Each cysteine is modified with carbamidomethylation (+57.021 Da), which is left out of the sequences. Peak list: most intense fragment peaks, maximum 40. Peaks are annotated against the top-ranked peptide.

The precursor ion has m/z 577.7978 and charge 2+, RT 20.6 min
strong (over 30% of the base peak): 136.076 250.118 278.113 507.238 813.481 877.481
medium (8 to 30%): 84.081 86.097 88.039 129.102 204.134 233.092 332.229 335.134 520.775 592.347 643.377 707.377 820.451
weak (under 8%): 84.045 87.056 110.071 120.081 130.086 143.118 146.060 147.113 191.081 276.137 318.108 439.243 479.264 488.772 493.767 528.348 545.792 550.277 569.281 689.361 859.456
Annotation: [(84.081, "imm K-17"), (86.097, "imm L/I"), (87.056, "a1"), (88.039, "imm D"), (129.102, "y1-18"), (130.086, "y1-17"), (136.076, "imm Y"), (147.113, "y1"), (204.134, "y2"), (250.118, "a2"), (276.137, "internal M[Oxidation]K"), (278.113, "b2"), (318.108, "b3-17"), (332.229, "y3"), (335.134, "b3"), (439.243, "y8(2+)"), (479.264, "y4"), (488.772, "y9-64(2+)"), (520.775, "y9(2+)"), (528.348, "y5-64"), (569.281, "parent-17(2+)"), (592.347, "y5"), (643.377, "y6-64"), (689.361, "y6-18"), (707.377, "y6"), (813.481, "y8-64"), (820.451, "y7"), (877.481, "y8")]
Candidates, best first:
- NYGLDLM[Oxidation]KGK (near certain, 99%)
Molecular formula: C50H83N13O16S
Precursor mass error: +0.8 ppm
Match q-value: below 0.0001
Observed mass: 1153.581 Da
Order not fixed by the main ion series: none

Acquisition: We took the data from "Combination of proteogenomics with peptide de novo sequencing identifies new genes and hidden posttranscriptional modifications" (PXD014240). The sample is from Sordaria macrospora. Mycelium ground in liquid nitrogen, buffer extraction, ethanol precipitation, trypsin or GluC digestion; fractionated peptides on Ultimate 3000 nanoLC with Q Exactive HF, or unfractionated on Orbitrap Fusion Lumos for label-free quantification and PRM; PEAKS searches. Conditions of this sample: strain: R19027 (wild type); genotype: wild type; genome: PRJNA391581; material: mycelium; time: 7 days; medium: BMM liquid medium; method: trypsin digestion, pH 8. Digest: trypsin.